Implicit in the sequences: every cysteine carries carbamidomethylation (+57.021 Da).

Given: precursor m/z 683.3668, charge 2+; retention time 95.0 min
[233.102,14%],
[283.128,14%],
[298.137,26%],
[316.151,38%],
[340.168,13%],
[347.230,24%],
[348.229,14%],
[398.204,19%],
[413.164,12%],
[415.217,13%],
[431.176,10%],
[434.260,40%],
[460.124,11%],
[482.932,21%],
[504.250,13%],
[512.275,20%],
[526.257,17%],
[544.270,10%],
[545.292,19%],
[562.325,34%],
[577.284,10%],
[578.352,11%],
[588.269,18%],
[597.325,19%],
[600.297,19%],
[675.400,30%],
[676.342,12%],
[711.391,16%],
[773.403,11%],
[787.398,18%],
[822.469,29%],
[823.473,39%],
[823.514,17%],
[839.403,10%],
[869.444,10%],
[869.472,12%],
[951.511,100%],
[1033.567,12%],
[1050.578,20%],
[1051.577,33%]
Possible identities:
1. DSIVEFLQSSIK, 99%
Modified residues: none; Error: +0.2 ppm; Matched intensity: 50%; Neutral mass: 1364.719 Da
Assignments: 347.23 = y3, 434.26 = y4, 562.33 = y5, 675.40 = y6, 822.47 = y7, 951.51 = y8, 1050.58 = y9, 316.15 = b3, 415.22 = b4, 544.27 = b5, 545.29 = y5-NH3, 1033.57 = y9-NH3, 298.14 = b3-H2O, 526.26 = b5-H2O

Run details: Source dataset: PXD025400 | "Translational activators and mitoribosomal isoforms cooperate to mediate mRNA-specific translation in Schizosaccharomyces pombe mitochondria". Biological source: Schizosaccharomyces pombe 927. Sample conditions: material: mitochondria; extract: anti-cMyc immunoprecipitate. Digested with trypsin. Source instrument: timsTOF Pro.